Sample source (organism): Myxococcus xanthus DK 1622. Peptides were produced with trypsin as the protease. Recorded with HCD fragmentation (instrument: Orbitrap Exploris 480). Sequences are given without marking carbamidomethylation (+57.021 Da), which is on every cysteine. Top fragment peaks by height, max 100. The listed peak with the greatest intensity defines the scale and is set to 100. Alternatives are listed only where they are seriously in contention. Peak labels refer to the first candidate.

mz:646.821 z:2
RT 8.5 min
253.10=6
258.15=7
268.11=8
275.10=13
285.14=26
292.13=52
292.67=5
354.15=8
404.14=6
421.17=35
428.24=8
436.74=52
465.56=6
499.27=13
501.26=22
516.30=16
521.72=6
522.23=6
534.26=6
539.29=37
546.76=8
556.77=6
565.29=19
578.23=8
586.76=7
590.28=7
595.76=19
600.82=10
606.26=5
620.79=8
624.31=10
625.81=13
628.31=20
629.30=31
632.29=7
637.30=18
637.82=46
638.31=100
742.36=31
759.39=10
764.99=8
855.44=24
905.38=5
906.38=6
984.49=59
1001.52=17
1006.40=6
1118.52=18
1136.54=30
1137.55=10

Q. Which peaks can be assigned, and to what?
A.
* 516.30 = y4
* 759.39 = y6
* 436.74 = y7²⁺
* 1001.52 = y8
* 501.26 = y8²⁺
* 565.29 = y9²⁺
* 292.13 = b2
* 421.17 = b3
* 534.26 = b4
* 1118.52 = b9
* 428.24 = y3-NH3
* 499.27 = y4-NH3
* 628.31 = y5-NH3
* 742.36 = y6-NH3
* 855.44 = y7-NH3
* 984.49 = y8-NH3
* 556.77 = y9-NH3²⁺
* 275.10 = b2-NH3
* 404.14 = b3-NH3
* 637.82 = precursor-H2O²⁺
* 638.31 = precursor-NH3²⁺

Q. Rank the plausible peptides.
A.
  YQELNEANRR [99%]

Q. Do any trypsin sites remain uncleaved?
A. 1 in total, after R9.

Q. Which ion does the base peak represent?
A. m/z 638.31 is precursor-NH3²⁺: the whole peptide after loss of ammonia.